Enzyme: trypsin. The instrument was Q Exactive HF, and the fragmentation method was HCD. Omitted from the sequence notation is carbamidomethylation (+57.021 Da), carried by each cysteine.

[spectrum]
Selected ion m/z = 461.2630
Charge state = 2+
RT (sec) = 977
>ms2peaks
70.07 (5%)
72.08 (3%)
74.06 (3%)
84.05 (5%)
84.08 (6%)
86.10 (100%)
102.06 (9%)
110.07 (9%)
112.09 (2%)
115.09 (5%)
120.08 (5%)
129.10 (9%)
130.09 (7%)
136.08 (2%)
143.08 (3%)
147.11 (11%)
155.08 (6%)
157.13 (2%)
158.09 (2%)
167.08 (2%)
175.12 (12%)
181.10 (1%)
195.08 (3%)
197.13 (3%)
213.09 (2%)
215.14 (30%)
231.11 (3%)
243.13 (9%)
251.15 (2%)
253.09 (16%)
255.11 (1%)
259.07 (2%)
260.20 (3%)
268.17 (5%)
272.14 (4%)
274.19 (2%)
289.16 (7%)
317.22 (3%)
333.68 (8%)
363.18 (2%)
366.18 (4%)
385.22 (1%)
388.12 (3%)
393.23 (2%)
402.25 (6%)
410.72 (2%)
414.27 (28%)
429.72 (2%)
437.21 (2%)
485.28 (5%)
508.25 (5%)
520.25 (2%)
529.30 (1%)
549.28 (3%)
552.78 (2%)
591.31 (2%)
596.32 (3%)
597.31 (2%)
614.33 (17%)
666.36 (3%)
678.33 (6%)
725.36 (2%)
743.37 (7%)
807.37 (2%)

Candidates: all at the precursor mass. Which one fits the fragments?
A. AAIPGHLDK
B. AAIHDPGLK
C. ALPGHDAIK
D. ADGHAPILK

(B)

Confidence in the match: 99%
Interpreted peaks:
147.11  y1
260.20  y2
317.22  y3
414.27  y4
529.30  y5
666.36  y6
333.68  y6(2+)
143.08  b2
393.23  b4
508.25  b5
129.10  y1-H2O
130.09  y1-NH3
115.09  a2
155.08  int(PG)
213.09  int(DP)
251.15  int(IH)
253.09  int(HD)
268.17  int(PGL)
366.18  int(IHD)
437.21  int(AIHD)
70.07  Imm-P
84.08  Imm-K-NH3
86.10  Imm-L/I
110.07  Imm-H
Probable second peptide in the scan: LEEM[Oxidation]LNR (2+), giving y1 175.12, b2 243.13, y2 289.16, y3 402.25, y4 549.28, y5 678.33, y6 807.37